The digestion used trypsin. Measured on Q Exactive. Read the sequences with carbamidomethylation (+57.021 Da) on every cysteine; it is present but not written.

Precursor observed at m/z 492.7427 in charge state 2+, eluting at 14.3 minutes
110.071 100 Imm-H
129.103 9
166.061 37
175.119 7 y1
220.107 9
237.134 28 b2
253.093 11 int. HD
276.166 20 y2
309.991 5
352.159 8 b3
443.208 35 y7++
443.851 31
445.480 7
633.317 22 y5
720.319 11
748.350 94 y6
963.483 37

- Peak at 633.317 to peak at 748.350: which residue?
  The separation is 115.033, consistent with aspartate (D) at residue mass 115.027.

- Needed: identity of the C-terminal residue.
  R, that is, arginine.

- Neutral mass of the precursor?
  Using (m/z − 1.00728) × 2, the mass is 983.471 Da.

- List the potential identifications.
  VHDVEETR
Reliability: 99%

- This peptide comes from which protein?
  dihydropteroate synthase (folP-B, A0A0B7GYE8, Treponema phagedenis), residues 261 to 268.

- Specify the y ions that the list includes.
  y1, y2, y5, y6 and y7.